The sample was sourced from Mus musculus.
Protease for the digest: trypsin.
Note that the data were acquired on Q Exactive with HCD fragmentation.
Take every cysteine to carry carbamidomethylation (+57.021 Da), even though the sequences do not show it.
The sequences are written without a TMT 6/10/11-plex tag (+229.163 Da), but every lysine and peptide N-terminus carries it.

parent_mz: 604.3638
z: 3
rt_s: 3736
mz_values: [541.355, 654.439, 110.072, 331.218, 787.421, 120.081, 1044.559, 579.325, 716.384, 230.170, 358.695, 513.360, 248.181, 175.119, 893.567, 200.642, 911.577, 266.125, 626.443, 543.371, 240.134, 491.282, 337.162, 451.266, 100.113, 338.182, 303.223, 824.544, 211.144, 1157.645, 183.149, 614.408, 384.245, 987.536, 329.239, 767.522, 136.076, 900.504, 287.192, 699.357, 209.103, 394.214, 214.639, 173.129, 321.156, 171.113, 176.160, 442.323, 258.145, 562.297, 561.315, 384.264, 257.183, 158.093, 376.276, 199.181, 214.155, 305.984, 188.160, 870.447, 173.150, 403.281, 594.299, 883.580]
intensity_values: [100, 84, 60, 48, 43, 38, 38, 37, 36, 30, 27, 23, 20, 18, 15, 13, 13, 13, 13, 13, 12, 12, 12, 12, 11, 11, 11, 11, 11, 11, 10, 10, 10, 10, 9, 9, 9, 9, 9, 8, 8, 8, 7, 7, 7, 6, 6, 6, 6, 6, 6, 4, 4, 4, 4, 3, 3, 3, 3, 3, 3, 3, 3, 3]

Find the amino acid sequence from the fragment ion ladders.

The neutral mass calculated from the precursor m/z 604.3638 and charge 3+ is 1810.070 Da.

The y series goes from the C-terminus, and its starting value is water plus a proton (19.018):
y1 175.119: +156.101 = R
y2 338.182: +163.063 = Y
y3 451.266: +113.084 = L/I
y4 579.325: +128.059 = Q
y5 716.384: +137.059 = H
y6 787.421: +71.037 = A
y7 900.504: +113.083 = L/I
y8 987.536: +87.032 = S
y9 1044.559: +57.023 = G
y10 1157.645: +113.086 = L/I
Gap from the last y ion to MH+: 653.43 = residues not identified by this step

b ladder as read from the N-terminus, with a proton (1.007) as the base:
b1 331.218: +330.211 = T with the terminal +229.16
b3 541.355: +210.137 = a gap that fits L/I + P (order open)
b4 654.439: +113.084 = L/I
b5 767.522: +113.083 = L/I
b6 824.544: +57.022 = G
b7 911.577: +87.033 = S

That gives T[210.137 Da]LLGSLAHQLYR; these steps do not settle the rest. I and L are not distinguished.

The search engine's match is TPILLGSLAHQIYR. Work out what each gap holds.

PI weighs 210.137, for the gap of 210.137.
Whole peptide: calculated 1810.067 Da, measured 1810.070.

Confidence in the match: 99%
Fragment annotation: 110.072 [immonium H], 136.076 [immonium Y], 158.093 [y1-NH3], 171.113 [LG internal], 175.119 [y1], 183.149 [PI-CO internal], 209.103 [AH internal], 211.144 [PI internal], 230.170 [whole tag], 240.134 [LGS-H2O internal], 258.145 [LGS internal], 266.125 [HQ internal], 303.223 [a1], 321.156 [y2-NH3], 331.218 [b1], 337.162 [AHQ internal], 338.182 [y2], 358.695 [y5 2+], 394.214 [y6 2+], 451.266 [y3], 513.360 [a3], 541.355 [b3], 561.315 [y4-H2O], 562.297 [y4-NH3], 579.325 [y4], 626.443 [a4], 654.439 [b4], 699.357 [y5-NH3], 716.384 [y5], 767.522 [b5], 787.421 [y6], 824.544 [b6], 883.580 [a7], 893.567 [b7-H2O], 900.504 [y7], 911.577 [b7], 987.536 [y8], 1044.559 [y9], 1157.645 [y10]